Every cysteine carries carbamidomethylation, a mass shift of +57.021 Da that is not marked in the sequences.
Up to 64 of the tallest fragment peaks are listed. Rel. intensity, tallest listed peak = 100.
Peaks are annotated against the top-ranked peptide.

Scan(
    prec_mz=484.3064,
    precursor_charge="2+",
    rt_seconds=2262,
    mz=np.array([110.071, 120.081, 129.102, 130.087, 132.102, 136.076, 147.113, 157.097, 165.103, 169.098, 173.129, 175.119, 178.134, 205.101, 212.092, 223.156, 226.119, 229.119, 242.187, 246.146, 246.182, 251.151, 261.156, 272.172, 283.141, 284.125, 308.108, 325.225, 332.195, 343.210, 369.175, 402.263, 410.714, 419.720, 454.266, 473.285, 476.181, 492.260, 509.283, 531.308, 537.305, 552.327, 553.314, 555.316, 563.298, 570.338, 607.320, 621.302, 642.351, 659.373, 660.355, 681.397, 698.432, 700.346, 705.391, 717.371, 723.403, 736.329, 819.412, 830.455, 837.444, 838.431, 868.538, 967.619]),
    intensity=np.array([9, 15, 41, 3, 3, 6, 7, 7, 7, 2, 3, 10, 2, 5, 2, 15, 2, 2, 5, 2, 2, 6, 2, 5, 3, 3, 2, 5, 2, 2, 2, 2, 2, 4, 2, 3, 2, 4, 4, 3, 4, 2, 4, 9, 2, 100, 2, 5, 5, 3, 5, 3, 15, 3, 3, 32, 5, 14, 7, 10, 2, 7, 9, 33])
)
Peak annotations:
175.119	y1 +R
473.285	y5
570.338	y6 +P
698.432	y7 +K
868.538	y9 +GL
157.097	b2 +VG
553.314	y6-NH3
332.195	b8-NH3(2+)
129.102	a2
242.187	a3
169.098	int PA
226.119	int PAG
283.141	int PAGG
Possible peptides:
- VGLKPAGGIR [99%]
Elemental formula: C43H78N14O11 | Matched intensity: 42% | Backbone bonds with an ion: 6 of 9 | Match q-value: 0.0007 | Neutral mass: 966.598 Da | Residues the ladder does not order: A6-I9

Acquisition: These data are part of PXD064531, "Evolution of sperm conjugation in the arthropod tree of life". Experimental condition: organism: Cuerna striata; material: spermatostyles (pooled from several males); extract: SDS-PAGE gel slice, in-gel tryptic digest; fraction: gel slice 3. The protease here was trypsin. Measurements were performed with Orbitrap Fusion Lumos as the instrument.